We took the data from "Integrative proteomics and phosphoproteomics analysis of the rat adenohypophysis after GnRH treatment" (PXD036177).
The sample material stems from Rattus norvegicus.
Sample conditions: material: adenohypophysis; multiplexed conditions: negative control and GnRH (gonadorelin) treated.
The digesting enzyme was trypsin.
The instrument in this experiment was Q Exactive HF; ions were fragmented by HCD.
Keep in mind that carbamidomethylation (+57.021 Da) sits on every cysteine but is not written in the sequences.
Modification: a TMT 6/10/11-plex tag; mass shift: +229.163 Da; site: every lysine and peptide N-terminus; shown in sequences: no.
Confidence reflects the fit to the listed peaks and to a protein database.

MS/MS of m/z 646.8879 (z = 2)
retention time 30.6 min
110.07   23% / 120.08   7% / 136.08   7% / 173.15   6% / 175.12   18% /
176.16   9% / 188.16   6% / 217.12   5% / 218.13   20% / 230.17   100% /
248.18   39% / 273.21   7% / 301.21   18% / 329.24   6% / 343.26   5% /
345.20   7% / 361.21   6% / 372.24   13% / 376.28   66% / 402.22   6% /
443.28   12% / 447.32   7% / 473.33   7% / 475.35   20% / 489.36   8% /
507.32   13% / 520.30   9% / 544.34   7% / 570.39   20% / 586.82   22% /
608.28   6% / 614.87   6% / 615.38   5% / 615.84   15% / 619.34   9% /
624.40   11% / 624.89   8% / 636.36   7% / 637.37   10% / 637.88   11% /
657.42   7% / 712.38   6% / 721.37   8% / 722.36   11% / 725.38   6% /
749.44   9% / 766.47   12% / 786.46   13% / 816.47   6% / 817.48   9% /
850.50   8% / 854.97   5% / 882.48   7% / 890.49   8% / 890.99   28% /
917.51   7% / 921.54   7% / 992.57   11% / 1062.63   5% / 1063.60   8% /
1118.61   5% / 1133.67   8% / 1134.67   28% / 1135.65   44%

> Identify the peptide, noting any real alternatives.
- AAATIEMK | firm

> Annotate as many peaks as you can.
376.28 = y1+, 507.32 = y2+, 636.36 = y3+, 749.44 = y4+, 850.50 = y5+, 921.54 = y6+, 992.57 = y7+, 301.21 = b1+, 372.24 = b2+, 443.28 = b3+, 544.34 = b4+, 657.42 = b5+, 786.46 = b6+, 917.51 = b7+, 619.34 = y3-NH3+, 273.21 = a1+, 637.88 = precursor-H2O++, 230.17 = whole tag

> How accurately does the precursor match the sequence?
The theoretical value, m/z 646.8861, yields a relative error of +2.9 ppm.

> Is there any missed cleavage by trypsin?
None present.